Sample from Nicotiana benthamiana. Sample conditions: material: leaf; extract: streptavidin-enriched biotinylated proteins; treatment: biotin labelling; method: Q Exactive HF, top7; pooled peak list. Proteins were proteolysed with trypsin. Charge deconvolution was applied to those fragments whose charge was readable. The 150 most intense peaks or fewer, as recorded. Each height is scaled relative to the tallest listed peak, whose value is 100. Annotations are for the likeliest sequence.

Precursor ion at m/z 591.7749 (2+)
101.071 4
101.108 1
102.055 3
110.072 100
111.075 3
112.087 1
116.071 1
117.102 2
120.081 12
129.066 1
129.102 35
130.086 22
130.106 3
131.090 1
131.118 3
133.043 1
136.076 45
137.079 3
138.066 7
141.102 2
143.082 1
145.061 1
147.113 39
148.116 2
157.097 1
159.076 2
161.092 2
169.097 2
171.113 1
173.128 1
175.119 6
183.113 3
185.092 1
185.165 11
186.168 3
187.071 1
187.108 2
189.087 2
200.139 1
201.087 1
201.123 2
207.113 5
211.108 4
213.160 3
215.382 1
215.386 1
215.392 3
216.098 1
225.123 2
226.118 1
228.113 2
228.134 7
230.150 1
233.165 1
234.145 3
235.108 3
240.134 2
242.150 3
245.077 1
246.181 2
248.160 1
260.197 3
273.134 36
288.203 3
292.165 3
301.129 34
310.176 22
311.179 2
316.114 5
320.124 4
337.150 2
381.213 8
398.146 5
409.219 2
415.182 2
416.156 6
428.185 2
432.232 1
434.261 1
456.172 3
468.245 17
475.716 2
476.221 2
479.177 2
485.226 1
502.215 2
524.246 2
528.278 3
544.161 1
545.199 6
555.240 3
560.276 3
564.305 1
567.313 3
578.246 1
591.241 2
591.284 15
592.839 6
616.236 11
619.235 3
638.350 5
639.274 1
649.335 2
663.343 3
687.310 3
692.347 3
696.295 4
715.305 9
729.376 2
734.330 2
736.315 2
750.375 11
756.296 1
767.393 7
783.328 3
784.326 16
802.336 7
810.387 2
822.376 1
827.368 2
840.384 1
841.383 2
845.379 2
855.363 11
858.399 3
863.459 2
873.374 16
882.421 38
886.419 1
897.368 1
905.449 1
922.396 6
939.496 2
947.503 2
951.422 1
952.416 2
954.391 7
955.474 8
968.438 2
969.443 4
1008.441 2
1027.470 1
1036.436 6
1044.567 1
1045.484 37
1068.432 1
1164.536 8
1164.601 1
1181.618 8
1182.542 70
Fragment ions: 147.113 -> y1+ +K, 310.176 -> y2+ +Y, 381.213 -> y3+ +A, 468.245 -> y4+ +S, 567.313 -> y5+ +V, 638.350 -> y6+ +A, 767.393 -> y7+ +E, 882.421 -> y8+ +D, 1045.484 -> y9+ +Y, 301.129 -> b2+ +HY, 416.156 -> b3+ +D, 545.199 -> b4+ +E, 616.236 -> b5+ +A, 715.305 -> b6+ +V, 802.336 -> b7+ +S, 873.374 -> b8+ +A, 1036.436 -> b9+ +Y, 129.102 -> y1-H2O+, 130.086 -> y1-NH3+, 292.165 -> y2-H2O+, 1027.470 -> y9-H2O+, 398.146 -> b3-H2O+, 784.326 -> b7-H2O+, 855.363 -> b8-H2O+, 428.185 -> b8-H2O++, 273.134 -> a2+, 687.310 -> a6+, 845.379 -> a8+, 1008.441 -> a9+, 1182.542 -> prec+, 159.076 -> int. SA, 169.097 -> int. VS-H2O, 171.113 -> int. AV, 187.108 -> int. VS, 201.087 -> int. EA, 207.113 -> int. AY-CO, 235.108 -> int. AY, 245.077 -> int. DE, 316.114 -> int. DEA, 415.182 -> int. DEAV, 479.177 -> int. YDEA, 101.108 -> K immonium, 102.055 -> E immonium, 110.072 -> H immonium, 136.076 -> Y immonium, 111.075 -> H immonium isotope, 130.106 -> y1-H2O+ isotope, 131.090 -> y1-NH3+ isotope, 137.079 -> Y immonium isotope, 148.116 -> y1+ isotope, 311.179 -> y2+ isotope
Interpretation: HYDEAVSAYK (prob. 0.99)
Theoretical neutral mass: 1181.5353 Da
Share of listed intensity explained: 71%
Peptide ends: one end was not made by the enzyme